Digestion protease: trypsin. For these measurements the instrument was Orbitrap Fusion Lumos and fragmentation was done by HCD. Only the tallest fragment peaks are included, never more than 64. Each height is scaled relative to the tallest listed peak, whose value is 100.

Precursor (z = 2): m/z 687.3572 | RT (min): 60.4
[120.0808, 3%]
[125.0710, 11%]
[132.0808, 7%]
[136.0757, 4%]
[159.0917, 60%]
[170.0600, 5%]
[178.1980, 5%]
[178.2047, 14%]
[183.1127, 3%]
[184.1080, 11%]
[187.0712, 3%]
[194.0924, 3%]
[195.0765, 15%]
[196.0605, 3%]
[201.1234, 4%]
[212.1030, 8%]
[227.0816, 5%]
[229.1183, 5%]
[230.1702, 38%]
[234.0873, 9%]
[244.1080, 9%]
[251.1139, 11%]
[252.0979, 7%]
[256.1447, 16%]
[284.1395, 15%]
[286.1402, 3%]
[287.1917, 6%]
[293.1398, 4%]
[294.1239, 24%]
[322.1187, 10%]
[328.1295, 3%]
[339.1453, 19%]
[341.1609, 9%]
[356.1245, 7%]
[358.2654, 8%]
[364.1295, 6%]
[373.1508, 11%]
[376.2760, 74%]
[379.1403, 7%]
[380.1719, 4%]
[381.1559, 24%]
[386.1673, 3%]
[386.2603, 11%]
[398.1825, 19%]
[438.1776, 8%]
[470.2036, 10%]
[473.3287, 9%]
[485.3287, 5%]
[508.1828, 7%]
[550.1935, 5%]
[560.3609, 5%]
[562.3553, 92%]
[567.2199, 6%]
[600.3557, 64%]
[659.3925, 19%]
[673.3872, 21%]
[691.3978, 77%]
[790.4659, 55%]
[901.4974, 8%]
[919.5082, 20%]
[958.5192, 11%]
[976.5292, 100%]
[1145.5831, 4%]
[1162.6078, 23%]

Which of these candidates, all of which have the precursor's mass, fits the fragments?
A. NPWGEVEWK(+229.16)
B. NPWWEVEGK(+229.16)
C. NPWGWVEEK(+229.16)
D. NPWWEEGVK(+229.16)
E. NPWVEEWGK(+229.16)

The peptide is NPWGEVEWK(+229.16) (A).

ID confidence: 99%
Interpreted peaks: 376.2760 = y1+, 562.3553 = y2+, 691.3978 = y3+, 790.4659 = y4+, 919.5082 = y5+, 976.5292 = y6+, 1162.6078 = y7+, 212.1030 = b2+, 398.1825 = b3+, 358.2654 = y1-H2O+, 673.3872 = y3-H2O+, 901.4974 = y5-H2O+, 958.5192 = y6-H2O+, 1145.5831 = y7-NH3+, 194.0924 = b2-H2O+, 195.0765 = b2-NH3+, 380.1719 = b3-H2O+, 381.1559 = b3-NH3+, 438.1776 = b4-NH3+, 567.2199 = b5-NH3+, 184.1080 = a2+, 187.0712 = int. GE, 201.1234 = int. EV-CO, 229.1183 = int. EV, 244.1080 = int. WG, 256.1447 = int. PW-CO, 284.1395 = int. PW, 286.1402 = int. GEV, 341.1609 = int. PWG, 373.1508 = int. WGE, 470.2036 = int. PWGE, 159.0917 = immonium W, 230.1702 = intact tag